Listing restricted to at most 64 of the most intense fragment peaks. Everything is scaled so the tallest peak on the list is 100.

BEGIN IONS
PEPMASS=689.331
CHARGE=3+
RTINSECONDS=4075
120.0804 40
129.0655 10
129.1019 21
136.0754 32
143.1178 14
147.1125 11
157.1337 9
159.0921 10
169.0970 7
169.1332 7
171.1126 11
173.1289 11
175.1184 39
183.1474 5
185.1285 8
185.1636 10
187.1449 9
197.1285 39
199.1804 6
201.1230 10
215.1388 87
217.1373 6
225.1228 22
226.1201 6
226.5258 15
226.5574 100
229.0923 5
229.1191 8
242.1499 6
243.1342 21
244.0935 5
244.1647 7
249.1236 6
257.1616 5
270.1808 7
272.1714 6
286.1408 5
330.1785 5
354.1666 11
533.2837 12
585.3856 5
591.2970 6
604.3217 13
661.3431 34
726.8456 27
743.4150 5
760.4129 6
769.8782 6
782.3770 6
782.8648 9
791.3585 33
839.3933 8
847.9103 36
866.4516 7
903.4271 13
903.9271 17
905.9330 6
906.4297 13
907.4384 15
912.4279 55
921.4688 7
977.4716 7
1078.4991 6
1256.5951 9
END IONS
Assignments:
| m/z | ion |
|---|---|
| 175.1184 | y1 +R |
| 533.2837 | y4 +QMV |
| 604.3217 | y5 +A |
| 661.3431 | y6 +G |
| 906.4297 | y8 +NM |
| 726.8456 | y12^2+ |
| 791.3585 | y13^2+ +E |
| 847.9103 | y14^2+ +L |
| 912.4279 | y15^2+ +E |
| 243.1342 | b2 +EI |
| 257.1616 | y2-NH3 |
| 782.8648 | y13-NH3^2+ |
| 839.3933 | y14-NH3^2+ |
| 903.4271 | y15-H2O^2+ |
| 903.9271 | y15-NH3^2+ |
| 225.1228 | b2-H2O |
| 354.1666 | b3-H2O |
| 1256.5951 | b10-H2O |
| 215.1388 | a2 |
| 129.0655 | internal GA |
| 244.0935 | internal EN |
| 120.0804 | imm. F |
Assignment: EIELENRFENMGAQMVR - very strong, 99%
Modified residues: none | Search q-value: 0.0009 | Precursor neutral mass: 2064.971 Da

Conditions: Conditions of this sample: material: tomb wall material. The peptides result from digestion with trypsin. Setup: Orbitrap Exploris 480, HCD.